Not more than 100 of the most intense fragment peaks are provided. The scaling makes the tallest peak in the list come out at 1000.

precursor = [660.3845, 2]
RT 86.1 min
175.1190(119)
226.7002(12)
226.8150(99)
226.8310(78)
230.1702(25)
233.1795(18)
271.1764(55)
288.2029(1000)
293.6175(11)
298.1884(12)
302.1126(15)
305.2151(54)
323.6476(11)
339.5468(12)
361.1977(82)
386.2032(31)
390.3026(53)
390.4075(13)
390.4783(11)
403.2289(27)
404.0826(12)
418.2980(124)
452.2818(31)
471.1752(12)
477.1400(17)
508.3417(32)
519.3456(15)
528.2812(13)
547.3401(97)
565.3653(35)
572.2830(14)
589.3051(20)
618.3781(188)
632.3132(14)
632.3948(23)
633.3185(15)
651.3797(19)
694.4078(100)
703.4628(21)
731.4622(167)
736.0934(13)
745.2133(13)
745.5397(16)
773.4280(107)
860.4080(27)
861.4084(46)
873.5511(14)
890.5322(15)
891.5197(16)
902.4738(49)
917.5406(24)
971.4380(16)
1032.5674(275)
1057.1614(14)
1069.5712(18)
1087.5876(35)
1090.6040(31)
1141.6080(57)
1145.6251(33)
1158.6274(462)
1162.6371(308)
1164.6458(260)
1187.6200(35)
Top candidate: (+304.21)-IEALWDLR
Conf.: 99%
Runners-up: none in contention
Modified residues: a TMTpro tag on the N-terminus
Monoisotopic mass: 1318.7570 Da
Intensity explained: 54%
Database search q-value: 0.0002
Source protein: Transcriptional regulator (dctD, Q6MJ90)
Residues: 121-128
Organism: Bdellovibrio bacteriovorus
Residues whose order the peaks leave open: none
Ion assignments: 175.1190 y1 | 271.1764 y2-17 | 288.2029 y2 | 302.1126 internal-WD | 305.2151 tag ion | 386.2032 y3-17 | 390.3026 a1 | 403.2289 y3 | 418.2980 b1 | 519.3456 a2 | 528.2812 internal-LWDL | 547.3401 b2 | 572.2830 y4-17 | 589.3051 y4 | 618.3781 b3 | 651.3797 p-18(2+) | 703.4628 a4 | 731.4622 b4 | 773.4280 y6 | 902.4738 y7 | 917.5406 b5 | 1032.5674 b6
Probable second peptide in the scan: (+304.21)-FIEPVVQPMGVDWR, 3+, precursor 659.69. Ions: 361.1977 y2 | 565.3653 b2 | 632.3132 y5 | 694.4078 b3 | 860.4080 y7 | 890.5322 b5

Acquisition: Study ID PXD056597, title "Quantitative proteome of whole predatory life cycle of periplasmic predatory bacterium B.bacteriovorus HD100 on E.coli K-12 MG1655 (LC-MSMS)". Source species: Bdellovibrio bacteriovorus HD100. For digestion, trypsin was used. Recorded on Orbitrap Fusion Lumos.